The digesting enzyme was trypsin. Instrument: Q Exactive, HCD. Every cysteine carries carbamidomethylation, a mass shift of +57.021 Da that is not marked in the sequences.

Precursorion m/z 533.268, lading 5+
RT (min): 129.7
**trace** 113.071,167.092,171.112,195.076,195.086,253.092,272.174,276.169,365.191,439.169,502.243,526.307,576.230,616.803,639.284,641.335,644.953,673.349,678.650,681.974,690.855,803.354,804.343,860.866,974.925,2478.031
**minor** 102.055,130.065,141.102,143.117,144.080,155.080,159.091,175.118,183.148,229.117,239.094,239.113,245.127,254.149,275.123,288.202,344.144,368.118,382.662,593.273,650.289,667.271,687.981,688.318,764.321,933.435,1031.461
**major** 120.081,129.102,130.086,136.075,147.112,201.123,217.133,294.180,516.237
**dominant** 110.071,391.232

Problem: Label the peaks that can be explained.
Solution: y_1 +K = 147.112 | y_2 +F = 294.180 | y_3 +P = 391.232 | y_12++ = 690.855 | b_2 +VE = 229.117 | b_3 +D = 344.144 | b_6 +WHH = 804.343 | b_8 +IN = 1031.461 | b_8++ = 516.237 | b_10++ +PG = 593.273 | b_17++ = 974.925 | b_17+++ = 650.289 | b_18+++ +I = 687.981 | y_1-H2O = 129.102 | y_1-NH3 = 130.086 | y_2-H2O = 276.169 | a_2 = 201.123 | internal PG = 155.080 | internal PF-CO = 217.133 | internal TH = 239.113 | internal PF = 245.127 | internal HD = 253.092 | internal HH = 275.123 | internal HIN = 365.191 | internal HDD = 368.118 | internal DWH = 439.169 | internal DWHH = 576.230 | imm. E = 102.055 | imm. H = 110.071 | imm. F = 120.081 | imm. W = 159.091 | b_18+++ iso1 = 688.318

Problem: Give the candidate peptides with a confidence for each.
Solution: VEDWHHINPGPPTTHDDIPIPFK [0.99]

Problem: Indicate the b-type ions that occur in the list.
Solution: b2, b3, b6, b8, b10, b17 and b18.

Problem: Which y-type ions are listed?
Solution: y1, y2, y3 and y12.